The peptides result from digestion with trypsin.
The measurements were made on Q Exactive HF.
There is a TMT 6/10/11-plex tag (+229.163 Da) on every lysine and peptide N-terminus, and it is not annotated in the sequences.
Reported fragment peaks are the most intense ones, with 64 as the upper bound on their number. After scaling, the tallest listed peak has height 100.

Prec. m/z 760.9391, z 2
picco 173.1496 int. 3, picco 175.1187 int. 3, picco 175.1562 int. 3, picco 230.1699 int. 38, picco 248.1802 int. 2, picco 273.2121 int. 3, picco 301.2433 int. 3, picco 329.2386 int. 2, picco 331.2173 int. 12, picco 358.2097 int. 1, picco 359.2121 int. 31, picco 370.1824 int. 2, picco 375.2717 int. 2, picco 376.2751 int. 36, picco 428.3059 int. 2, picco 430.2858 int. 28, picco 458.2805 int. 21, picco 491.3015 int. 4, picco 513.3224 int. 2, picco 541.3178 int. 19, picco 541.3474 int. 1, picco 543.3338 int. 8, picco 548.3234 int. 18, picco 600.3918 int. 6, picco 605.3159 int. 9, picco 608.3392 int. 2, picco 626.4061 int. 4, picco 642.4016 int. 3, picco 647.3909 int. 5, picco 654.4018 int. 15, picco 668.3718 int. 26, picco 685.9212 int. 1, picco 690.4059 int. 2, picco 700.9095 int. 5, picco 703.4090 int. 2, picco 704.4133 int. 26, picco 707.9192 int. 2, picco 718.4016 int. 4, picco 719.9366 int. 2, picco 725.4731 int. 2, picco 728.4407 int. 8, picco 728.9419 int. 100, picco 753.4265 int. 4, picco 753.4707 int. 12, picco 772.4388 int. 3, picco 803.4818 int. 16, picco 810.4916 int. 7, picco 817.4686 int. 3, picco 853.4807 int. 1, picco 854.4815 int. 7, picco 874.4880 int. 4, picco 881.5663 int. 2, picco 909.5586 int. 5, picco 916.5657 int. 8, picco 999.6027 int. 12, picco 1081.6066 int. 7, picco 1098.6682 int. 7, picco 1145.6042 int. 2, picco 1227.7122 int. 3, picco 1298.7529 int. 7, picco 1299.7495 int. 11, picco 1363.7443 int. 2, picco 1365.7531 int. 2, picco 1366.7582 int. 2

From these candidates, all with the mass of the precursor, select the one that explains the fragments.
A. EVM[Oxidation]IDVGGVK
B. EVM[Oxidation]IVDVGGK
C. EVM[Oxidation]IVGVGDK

Answer C: EVM[Oxidation]IVGVGDK. Matched b and y fragment ions: 8 for A, 10 for B and 14 for C.

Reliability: 0.99
Marked peaks: 376.2751 y1+ +K, 491.3015 y2+ +D, 548.3234 y3+ +G, 647.3909 y4+ +V, 704.4133 y5+ +G, 803.4818 y6+ +V, 916.5657 y7+ +I, 359.2121 b1+ +E, 458.2805 b2+ +V, 605.3159 b3+ +M[Oxidation], 718.4016 b4+ +I, 817.4686 b5+ +V, 874.4880 b6+ +G, 1145.6042 b9+ +VGD, 999.6027 y8-CH4SO+, 1098.6682 y9-CH4SO+, 541.3178 b3-CH4SO+, 654.4018 b4-CH4SO+, 753.4707 b5-CH4SO+, 810.4916 b6-CH4SO+, 909.5586 b7-CH4SO+, 1081.6066 b9-CH4SO+, 331.2173 a1+, 430.2858 a2+, 690.4059 a4+, 728.9419 precursor-CH4SO++, 230.1699 whole tag
Likely interfering peptide: VVDVPDPPEAVR, 2+, precursor 761.42. Ions: 175.1187 y1+, 428.3059 b2+, 543.3338 b3+, 642.4016 b4+, 668.3718 y6+, 854.4815 b6+